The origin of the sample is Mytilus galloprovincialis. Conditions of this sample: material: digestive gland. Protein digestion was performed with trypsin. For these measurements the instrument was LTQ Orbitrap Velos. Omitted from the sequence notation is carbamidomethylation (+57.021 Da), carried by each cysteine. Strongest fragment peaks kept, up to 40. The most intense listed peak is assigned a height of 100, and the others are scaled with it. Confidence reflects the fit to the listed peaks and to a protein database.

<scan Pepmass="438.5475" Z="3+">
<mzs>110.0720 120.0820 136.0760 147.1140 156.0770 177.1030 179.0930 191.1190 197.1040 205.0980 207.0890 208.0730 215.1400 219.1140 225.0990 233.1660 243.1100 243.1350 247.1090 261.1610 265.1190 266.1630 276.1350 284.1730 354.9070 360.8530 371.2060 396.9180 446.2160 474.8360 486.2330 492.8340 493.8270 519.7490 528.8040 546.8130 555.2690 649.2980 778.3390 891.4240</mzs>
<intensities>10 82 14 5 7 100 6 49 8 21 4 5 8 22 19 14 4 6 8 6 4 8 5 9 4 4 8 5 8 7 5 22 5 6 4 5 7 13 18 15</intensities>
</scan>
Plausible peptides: {"GFAFLEYDSHK": "99%"}
Modifications: none
Molecular formula: C62H84N14O18
Theoretical neutral mass: 1312.6088 Da
Bonds covered: 9 of 10
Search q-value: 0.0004
Order taken from the database: G1-F2
Peak assignments:
177.1030  a2+
120.0820  immonium F
191.1190  internal FA-CO
219.1140  internal FA
205.0980  b2+
225.0990  internal SH
778.3390  y6+
891.4240  y7+
233.1660  internal FL-CO
136.0760  immonium Y
649.2980  y5+
110.0720  immonium H
284.1730  y2+
197.1040  internal SH-CO
215.1400  internal LE-CO
371.2060  y3+
446.2160  y7++
266.1630  y2-H2O+
555.2690  y9++
243.1350  internal LE
519.7490  y8++
261.1610  internal FL
486.2330  y4+
276.1350  b3+
147.1140  y1+
207.0890  internal SH-H2O